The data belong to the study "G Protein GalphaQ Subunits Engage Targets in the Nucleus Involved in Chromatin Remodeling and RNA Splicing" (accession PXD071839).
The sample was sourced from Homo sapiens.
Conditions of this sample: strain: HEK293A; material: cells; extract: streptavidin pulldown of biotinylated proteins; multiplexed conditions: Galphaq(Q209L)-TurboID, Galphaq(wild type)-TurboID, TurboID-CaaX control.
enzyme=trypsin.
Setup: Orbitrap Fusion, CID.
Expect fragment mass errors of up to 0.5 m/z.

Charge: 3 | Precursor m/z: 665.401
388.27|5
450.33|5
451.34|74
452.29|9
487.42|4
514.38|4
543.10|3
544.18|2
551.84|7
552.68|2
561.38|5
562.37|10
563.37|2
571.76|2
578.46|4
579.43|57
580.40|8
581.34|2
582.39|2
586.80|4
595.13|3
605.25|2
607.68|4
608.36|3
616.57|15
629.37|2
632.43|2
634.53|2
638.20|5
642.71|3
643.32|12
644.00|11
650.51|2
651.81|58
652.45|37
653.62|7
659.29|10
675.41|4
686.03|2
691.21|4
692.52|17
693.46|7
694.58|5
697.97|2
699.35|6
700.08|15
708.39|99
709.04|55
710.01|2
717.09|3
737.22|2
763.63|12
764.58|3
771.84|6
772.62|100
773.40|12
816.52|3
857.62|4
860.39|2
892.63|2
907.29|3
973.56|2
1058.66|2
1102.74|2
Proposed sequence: NK(+304.21)LAELEEALQK(+304.21)
Probability correct: 0.99
Runners-up: nothing close
Mods: a TMTpro tag on K2 and a TMTpro tag on K12; Chemical formula: C76[13C]14H154N18[15N]4O27; Explained intensity: 64%; Cleavages seen: 6 of 11; Residues the ladder does not order: N1-L6
Annotation: 772.62 [b11++], 708.39 [b10++], 451.34 [y1+], 651.81 [b9++], 579.43 [y2+], 692.52 [y3+], 616.57 [b8++], 763.63 [y4+], 562.37 [y2-NH3+], 452.29 [y1+ isotope], 580.40 [y2+ isotope], 693.46 [y3+ isotope], 551.84 [b7++], 561.38 [y2-H2O+], 487.42 [b6++], 764.58 [y4+ isotope], 892.63 [y5+], 563.37 [y2-NH3+ isotope], 1102.74 [b7+], 973.56 [b6+]